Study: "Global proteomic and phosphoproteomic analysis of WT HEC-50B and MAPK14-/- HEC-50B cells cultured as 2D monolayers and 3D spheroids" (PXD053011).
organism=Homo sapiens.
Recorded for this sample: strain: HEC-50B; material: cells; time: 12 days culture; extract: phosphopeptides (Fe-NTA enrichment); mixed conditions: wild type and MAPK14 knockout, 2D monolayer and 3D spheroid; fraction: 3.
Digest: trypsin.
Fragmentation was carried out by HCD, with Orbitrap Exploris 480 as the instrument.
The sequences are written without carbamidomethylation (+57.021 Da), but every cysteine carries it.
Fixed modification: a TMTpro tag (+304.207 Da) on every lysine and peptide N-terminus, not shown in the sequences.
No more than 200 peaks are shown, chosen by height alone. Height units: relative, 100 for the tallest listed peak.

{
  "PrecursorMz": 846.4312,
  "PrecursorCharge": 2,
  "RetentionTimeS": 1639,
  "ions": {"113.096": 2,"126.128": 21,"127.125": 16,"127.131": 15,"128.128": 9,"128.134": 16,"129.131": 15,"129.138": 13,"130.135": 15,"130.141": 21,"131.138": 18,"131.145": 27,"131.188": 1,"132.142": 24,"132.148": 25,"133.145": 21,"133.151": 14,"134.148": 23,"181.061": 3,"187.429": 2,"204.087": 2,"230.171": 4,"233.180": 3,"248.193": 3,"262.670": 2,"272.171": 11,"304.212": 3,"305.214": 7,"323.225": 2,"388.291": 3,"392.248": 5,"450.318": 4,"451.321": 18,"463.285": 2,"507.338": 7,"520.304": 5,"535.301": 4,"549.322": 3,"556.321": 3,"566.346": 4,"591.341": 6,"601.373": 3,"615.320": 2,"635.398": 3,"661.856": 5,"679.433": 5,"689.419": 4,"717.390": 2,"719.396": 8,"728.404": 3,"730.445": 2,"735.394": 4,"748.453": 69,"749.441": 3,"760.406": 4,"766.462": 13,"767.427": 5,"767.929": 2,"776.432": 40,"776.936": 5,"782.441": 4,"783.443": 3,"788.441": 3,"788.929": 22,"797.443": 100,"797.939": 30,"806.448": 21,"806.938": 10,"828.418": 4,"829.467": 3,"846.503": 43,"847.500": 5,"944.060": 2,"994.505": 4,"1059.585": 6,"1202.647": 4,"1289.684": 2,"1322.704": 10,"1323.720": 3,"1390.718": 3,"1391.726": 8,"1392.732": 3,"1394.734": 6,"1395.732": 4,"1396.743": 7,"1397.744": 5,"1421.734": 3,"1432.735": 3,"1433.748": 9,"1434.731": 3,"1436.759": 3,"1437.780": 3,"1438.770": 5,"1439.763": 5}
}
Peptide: SAGAGSPARPPS(ph)PR
Match confidence: 0.99
Alternatives: none
Elemental formula: C62[13C]7H116N21[15N]2O24P
Cleavages seen: 7 of 13
From protein: U7 snRNA-associated Sm-like protein LSm11 (LSM11, P83369)
Residues: 10-23
Protein's organism: Homo sapiens
Neutral mass: 1690.848 Da
Interpreted peaks:
y2 272.171
b1 392.248
b2 463.285
b3 520.304
b4 591.341
b6 735.394
b9 1059.585
y5-H3PO4 535.301
y13-H3PO4 1202.647
b6-H2O 717.390
b12-H3PO4 1322.704
b12-H3PO4(2+) 661.856
p-H3PO4(2+) 797.443
cleaved tag 305.214
reporter 126.128
reporter 127.125
reporter 127.131
reporter 128.128
reporter 128.134
reporter 129.131
reporter 129.138
reporter 130.135
reporter 130.141
reporter 131.138
reporter 131.145
reporter 132.142
reporter 132.148
reporter 133.145
reporter 133.151
reporter 134.148
p-H3PO4(2+) isotope 797.939